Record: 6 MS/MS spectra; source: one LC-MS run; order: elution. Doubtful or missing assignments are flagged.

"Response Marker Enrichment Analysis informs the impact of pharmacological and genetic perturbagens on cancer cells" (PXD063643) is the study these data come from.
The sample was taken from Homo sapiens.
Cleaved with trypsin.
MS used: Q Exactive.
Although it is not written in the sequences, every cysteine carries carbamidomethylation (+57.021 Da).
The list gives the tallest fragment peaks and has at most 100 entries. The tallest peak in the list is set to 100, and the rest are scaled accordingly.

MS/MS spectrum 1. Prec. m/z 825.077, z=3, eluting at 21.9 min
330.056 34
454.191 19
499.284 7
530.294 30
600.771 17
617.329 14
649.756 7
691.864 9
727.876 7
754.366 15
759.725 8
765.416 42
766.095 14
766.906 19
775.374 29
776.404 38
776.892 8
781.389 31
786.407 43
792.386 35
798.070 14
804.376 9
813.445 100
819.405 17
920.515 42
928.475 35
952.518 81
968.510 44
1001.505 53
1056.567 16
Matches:
#1 QSQQPM(+15.99)KPIS(+79.97)PVKDPVSPASQK, highly likely
Calculated mass: 2472.2084 Da
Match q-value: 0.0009
Order not shown by the fragments: Q1-Q4, P5-V12, P15-V16, P18-K22
Fragment matches: 530.29 (y5) | 617.33 (y6) | 813.45 (y8) | 819.41 (precursor-NH3³⁺) | 928.48 (y9) | 952.52 (y18-H3PO4²⁺) | 1001.51 (y18²⁺) | 1056.57 (y10)

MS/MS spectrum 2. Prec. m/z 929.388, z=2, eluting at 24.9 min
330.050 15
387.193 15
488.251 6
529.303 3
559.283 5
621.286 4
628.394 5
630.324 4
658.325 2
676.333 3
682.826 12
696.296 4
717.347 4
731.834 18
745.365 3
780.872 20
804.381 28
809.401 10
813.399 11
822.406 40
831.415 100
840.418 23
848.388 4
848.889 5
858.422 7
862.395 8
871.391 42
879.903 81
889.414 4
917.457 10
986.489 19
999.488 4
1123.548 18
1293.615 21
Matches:
#1 TPVAS(+79.97)THS(+79.97)ISSAATPDR, about even
#2 T(+79.97)PVASTHS(+79.97)ISSAATPDR, about even
#3 TPVAST(+79.97)HS(+79.97)ISSAATPDR, less likely
Fragment matches (best match): 387.19 (y3) | 488.25 (y4) | 559.28 (y5) | 630.32 (y6) | 676.33 (b7-H3PO4) | 696.30 (y13-H3PO4²⁺) | 717.35 (y7) | 804.38 (y8) | 917.46 (y9) | 986.49 (y10-H3PO4) | 1123.55 (y11-H3PO4)

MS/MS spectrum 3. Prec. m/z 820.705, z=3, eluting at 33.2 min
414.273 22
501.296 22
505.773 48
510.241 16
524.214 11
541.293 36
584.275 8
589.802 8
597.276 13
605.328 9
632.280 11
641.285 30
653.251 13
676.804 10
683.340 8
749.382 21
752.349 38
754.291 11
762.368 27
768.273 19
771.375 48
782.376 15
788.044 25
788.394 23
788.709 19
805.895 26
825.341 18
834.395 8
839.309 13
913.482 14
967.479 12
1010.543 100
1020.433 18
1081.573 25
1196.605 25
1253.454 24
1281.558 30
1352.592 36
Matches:
#1 KPGDGEVS(+79.97)PSTEDAPFQHSPLGK, highly likely
Calculated mass: 2459.1006 Da
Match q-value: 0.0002
Order not shown by the fragments: K1-E6, P9-E12, F16-H18, P20-K23
Fragment matches: 414.27 (y4) | 501.30 (y5) | 505.77 (y9²⁺) | 541.29 (y10²⁺) | 584.28 (b6) | 589.80 (y11-H2O²⁺) | 597.28 (int(PFQHS)) | 641.29 (b13-H3PO4²⁺) | 676.80 (b14-H3PO4²⁺) | 683.34 (b7) | 749.38 (y7-NH3) | 752.35 (b8-H3PO4) | 788.04 (precursor-H3PO4³⁺) | 805.90 (y15²⁺) | 913.48 (y8) | 1010.54 (y9) | 1081.57 (y10) | 1196.61 (y11) | 1281.56 (b13-H3PO4) | 1352.59 (b14-H3PO4)

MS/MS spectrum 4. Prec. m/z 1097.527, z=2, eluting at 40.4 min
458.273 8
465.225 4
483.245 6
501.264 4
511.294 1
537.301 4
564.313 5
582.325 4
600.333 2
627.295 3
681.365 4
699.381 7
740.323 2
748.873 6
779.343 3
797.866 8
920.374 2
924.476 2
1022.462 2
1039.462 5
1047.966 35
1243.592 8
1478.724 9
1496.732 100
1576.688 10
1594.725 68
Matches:
#1 GAASTLVPGVSETSAS(+79.97)PGSPSVR, less likely
#2 GAASTLVPGVSETSASPGS(+79.97)PSVR, less likely
Fragment matches (best match): 458.27 (y4) | 501.26 (b6) | 582.33 (b7-H2O) | 600.33 (b7) | 681.37 (y7-H2O) | 699.38 (y7) | 740.32 (y15-H2O²⁺) | 748.87 (y16-H3PO4²⁺) | 797.87 (y16²⁺) | 920.37 (y9-NH3) | 1243.59 (y13-H3PO4) | 1496.73 (y16-H3PO4) | 1576.69 (y16-H2O) | 1594.73 (y16)

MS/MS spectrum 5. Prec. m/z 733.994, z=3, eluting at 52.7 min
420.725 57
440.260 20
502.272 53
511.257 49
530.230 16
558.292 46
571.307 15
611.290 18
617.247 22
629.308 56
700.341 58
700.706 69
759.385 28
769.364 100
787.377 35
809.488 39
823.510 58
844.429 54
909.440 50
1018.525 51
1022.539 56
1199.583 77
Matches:
#1 HTFSGVASVES(+79.97)SSGEAFHVGK, less likely
#2 HTFSGVASVESSS(+79.97)GEAFHVGK, less likely
#3 HTFSGVASVESS(+79.97)SGEAFHVGK, less likely
Fragment matches (best match): 440.26 (y4) | 530.23 (b5) | 611.29 (b6-H2O) | 629.31 (b6) | 700.34 (b7) | 769.36 (b8-H2O) | 787.38 (b8) | 844.43 (y8)

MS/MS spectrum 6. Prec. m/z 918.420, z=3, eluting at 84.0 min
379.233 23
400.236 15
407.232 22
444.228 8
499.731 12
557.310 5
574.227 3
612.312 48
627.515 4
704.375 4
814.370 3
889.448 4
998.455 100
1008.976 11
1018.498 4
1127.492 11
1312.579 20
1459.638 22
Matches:
#1 QISIS(+79.97)EPQAFLFGQEPSSDPDGAPR, about even
#2 QIS(+79.97)ISEPQAFLFGQEPSSDPDGAPR, about even
Fragment matches (best match): 444.23 (int(PQAF)) | 499.73 (y10²⁺) | 557.31 (int(PQAFL)) | 612.31 (y6) | 704.38 (int(PQAFLF)) | 814.37 (y8) | 998.46 (y10) | 1127.49 (y11) | 1312.58 (y13) | 1459.64 (y14)